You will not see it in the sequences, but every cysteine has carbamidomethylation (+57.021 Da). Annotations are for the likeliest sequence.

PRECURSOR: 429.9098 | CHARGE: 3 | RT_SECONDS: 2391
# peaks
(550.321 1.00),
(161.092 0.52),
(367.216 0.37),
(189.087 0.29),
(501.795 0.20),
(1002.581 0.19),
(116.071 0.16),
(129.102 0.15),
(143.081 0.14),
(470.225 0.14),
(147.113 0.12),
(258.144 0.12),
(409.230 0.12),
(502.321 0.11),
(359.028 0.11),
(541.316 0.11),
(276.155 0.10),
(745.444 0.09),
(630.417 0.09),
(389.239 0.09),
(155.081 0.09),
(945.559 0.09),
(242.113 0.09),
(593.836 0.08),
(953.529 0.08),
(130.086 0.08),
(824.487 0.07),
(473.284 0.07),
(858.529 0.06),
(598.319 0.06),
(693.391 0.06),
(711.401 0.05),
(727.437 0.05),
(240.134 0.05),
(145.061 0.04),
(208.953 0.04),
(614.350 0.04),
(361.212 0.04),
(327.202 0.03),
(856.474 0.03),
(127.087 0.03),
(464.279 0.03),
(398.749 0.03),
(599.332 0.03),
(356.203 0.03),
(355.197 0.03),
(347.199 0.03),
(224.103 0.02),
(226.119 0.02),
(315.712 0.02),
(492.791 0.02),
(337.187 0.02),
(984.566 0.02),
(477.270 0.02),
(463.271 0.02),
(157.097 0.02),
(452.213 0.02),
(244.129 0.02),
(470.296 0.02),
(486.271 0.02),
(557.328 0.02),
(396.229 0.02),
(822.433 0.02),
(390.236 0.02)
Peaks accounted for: y4 = 389.24, y5 +I = 502.32, y6 +K = 630.42, y6++ = 315.71, y7 +D = 745.44, y8 +L = 858.53, y9 +S = 945.56, y9++ = 473.28, y10 +G = 1002.58, y10++ = 501.80, y11++ +P = 550.32, y11+++ = 367.22, y12++ +S = 593.84, y12+++ = 396.23, b2 +TS = 189.09, y7-H2O = 727.44, y9-H2O++ = 464.28, y10-H2O = 984.57, y10-H2O++ = 492.79, y11-H2O++ = 541.32, a2 = 161.09, a3 = 258.14, internal-PG-CO = 127.09, internal-GS = 145.06, internal-PG = 155.08, internal-SPG-H2O = 224.10, internal-SPG = 242.11, internal-DK = 244.13, internal-PGSL = 355.20, internal-PGSLD = 470.23, internal-LDKI = 470.30, internal-PGSLDK = 598.32
Match: TSPGSLDKIAVVT
Probability correct: 99%
PTMs: none
Elemental formula: C56H98N14O20
Mass error: -0.5 ppm
Precursor neutral mass: 1286.708 Da
Order taken from the database: A10-T13

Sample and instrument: Origin (species): Homo sapiens. The spectra were recorded with HCD fragmentation.